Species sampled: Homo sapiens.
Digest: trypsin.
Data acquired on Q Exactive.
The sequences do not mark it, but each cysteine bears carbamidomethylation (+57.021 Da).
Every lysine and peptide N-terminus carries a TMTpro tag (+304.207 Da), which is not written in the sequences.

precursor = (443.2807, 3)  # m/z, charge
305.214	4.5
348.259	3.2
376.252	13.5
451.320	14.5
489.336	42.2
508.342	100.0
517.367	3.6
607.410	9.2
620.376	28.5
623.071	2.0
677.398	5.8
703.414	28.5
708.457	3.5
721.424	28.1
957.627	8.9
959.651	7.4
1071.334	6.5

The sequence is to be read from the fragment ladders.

With a charge of 3+, the precursor at m/z 443.2807 amounts to 1326.820 Da as a neutral molecule.

y ions in order from the C-terminus, measured from water plus a proton (19.018):
y1 451.320: +432.302 = K(+304.21)
y2 508.342: +57.022 = G
y3 607.410: +99.068 = V
y4 708.457: +101.047 = T
The last y ion falls 619.37 short of MH+, which corresponds to a gap, not read here

b ions read from the N-terminal end; the starting point is a proton (1.007):
b1 376.252: +375.245 = A with the terminal +304.21
b2 489.336: +113.084 = L/I
b3 620.376: +131.040 = M
b4 721.424: +101.048 = T
Difference between MH+ less water and the last b ion: 588.39 = maybe K(+304.21) + R; order not shown

Sequence matched: ALMTVGK (theoretical mass 1326.819 Da). The ladders do not distinguish L from I.

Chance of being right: 99%
Fragment matches:
y1 451.320
y2 508.342
y3 607.410
y4 708.457
b1 376.252
b2 489.336
b3 620.376
b4 721.424
b4-H2O 703.414
a1 348.259
intact tag 305.214